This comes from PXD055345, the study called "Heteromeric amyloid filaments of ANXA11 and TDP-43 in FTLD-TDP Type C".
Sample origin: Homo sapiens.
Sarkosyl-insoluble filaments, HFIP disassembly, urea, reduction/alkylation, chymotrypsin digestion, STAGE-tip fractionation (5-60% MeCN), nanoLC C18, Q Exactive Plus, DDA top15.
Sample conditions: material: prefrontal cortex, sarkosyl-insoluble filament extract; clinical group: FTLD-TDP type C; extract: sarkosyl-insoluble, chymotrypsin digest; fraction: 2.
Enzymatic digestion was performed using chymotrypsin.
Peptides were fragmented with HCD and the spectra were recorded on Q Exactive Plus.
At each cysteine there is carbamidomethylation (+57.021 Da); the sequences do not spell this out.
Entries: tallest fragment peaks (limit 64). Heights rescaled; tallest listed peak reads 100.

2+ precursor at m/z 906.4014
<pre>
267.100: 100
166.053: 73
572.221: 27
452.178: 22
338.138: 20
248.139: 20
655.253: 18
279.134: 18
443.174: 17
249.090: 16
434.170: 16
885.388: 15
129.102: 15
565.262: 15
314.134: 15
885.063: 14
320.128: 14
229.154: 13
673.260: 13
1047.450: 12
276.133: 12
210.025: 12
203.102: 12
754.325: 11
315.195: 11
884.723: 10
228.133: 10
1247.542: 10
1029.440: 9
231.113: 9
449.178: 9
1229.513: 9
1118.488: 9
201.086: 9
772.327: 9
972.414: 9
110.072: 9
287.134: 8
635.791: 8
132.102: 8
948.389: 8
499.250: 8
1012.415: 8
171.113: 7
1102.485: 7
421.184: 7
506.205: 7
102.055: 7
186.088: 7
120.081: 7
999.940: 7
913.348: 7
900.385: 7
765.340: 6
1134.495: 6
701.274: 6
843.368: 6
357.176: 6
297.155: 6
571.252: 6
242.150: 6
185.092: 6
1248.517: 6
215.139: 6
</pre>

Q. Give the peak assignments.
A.
ion	m/z
y1	166.053
y2	267.100
y3	338.138
y4	452.178
y5	565.262
y7	765.340
b2	276.133
b8	948.389
b9	1047.450
b10	1118.488
b11	1247.542
y2-64	203.102
y2-18	249.090
y3-18	320.128
y4-18	434.170
b5-18	571.252
b6-17	701.274
b9-18	1029.440
b11-18	1229.513
a2	248.139
internal VA	171.113
internal NA	186.088
internal AE	201.086
internal IN	228.133
internal NAT	287.134
internal PTD	314.134
internal EIN	357.176
internal PTDE	443.174
internal PTDEE	572.221
internal PTDEET	673.260
immonium E	102.055
immonium F	120.081

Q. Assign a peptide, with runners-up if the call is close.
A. QFPTDEETVAEINATM(+15.99)
Confidence: near certain, 99%